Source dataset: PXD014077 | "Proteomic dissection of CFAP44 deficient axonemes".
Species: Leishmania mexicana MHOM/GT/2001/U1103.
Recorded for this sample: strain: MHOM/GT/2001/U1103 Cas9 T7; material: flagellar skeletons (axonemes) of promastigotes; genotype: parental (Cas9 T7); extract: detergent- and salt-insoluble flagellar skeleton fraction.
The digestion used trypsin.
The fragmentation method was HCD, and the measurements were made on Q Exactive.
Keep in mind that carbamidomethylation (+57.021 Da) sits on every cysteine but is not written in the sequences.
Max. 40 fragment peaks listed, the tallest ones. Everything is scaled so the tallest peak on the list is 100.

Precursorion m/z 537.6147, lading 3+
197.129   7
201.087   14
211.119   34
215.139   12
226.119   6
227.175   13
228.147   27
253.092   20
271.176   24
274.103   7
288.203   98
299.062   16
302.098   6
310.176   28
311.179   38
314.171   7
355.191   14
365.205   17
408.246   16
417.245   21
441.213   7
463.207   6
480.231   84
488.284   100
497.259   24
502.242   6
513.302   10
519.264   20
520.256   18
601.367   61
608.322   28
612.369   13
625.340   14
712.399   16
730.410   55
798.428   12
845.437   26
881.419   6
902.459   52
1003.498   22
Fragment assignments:
| m/z | ion |
|---|---|
| 201.09 | int AE |
| 211.12 | b2-NH3 |
| 228.15 | b2 |
| 253.09 | int HD |
| 271.18 | y2-NH3 |
| 274.10 | int TGD |
| 288.20 | y2 |
| 302.10 | int GDE |
| 314.17 | int ELA |
| 355.19 | b6++ |
| 365.21 | b3 |
| 417.25 | y3 |
| 441.21 | b8++ |
| 463.21 | b4-NH3 |
| 480.23 | b4 |
| 488.28 | y4 |
| 601.37 | y5 |
| 608.32 | b5 |
| 712.40 | y6-H2O |
| 730.41 | y6 |
| 845.44 | y7 |
| 881.42 | b8 |
| 902.46 | y8 |
| 1003.50 | y9 |
Putative IDs:
- ARHDKTGDELAELR (prob. 0.99)
Chemical formula: C66H111N23O24; Theoretical neutral mass: 1609.8172 Da; Precursor mass error: +3.1 ppm; Share of listed intensity explained: 75%; Neutral mass: 1609.822 Da; Residues the ladder does not order: A1-R2, L13-R14